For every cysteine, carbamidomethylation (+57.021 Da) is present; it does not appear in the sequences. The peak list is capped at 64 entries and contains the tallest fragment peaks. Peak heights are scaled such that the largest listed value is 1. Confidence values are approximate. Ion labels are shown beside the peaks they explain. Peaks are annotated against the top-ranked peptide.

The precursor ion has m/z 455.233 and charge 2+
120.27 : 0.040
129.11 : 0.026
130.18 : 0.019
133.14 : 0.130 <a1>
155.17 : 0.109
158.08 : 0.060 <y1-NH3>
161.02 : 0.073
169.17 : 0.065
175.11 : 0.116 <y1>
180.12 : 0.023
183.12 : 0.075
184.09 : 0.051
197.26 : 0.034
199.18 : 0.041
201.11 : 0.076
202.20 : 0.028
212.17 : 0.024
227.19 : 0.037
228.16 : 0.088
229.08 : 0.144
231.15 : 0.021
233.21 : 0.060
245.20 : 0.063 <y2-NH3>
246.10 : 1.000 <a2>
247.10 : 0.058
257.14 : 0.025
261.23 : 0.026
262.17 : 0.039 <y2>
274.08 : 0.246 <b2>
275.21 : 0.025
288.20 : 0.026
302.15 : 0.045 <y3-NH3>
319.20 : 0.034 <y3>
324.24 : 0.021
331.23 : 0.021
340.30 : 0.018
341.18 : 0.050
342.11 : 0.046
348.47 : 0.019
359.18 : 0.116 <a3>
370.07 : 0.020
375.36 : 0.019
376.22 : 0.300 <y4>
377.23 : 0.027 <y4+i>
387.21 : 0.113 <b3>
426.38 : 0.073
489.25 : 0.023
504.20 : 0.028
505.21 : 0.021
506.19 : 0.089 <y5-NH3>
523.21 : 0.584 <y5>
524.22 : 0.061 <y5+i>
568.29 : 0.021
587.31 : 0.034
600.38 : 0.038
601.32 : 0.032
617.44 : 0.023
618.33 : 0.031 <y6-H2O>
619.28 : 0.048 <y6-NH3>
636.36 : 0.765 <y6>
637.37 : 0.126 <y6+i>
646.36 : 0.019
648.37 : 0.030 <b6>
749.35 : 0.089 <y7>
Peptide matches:
1. CLLFGGSR - 99%
Molecular formula: C39H64N12O11S
Theoretical neutral mass: 908.4538 Da
Intensity explained: 71%
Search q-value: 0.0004
Taxon: Homo sapiens
Observed mass: 908.451 Da
Cleavage: one end was not made by the enzyme
Residues whose order the peaks leave open: none

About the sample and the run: The sample analysed here came from Homo sapiens. Proteomic profiling of nine commonly used hepatocellular carcinoma cell lines, with each cell line's digest fractionated by high-pH reversed-phase chromatography into six fractions and analysed by data-dependent LC-MS/MS. The aim is a proteome overview of the cell lines and a spectral library for DIA quantification. The runs here are the six fractions of one replicate of the HCCLM3 cell line. Recorded for this sample: run type: fraction series; strain: HCCLM3; material: cultured cells; health: hepatocellular carcinoma; medium: DMEM with 10% fetal bovine serum; extract: whole-cell lysate tryptic peptides, high-pH reversed-phase fractionated; fraction: 5. Proteins were proteolysed with trypsin. Acquisition: HCD on Q Exactive HF. Fragments were measured at unit resolution, so match them within 0.5 m/z.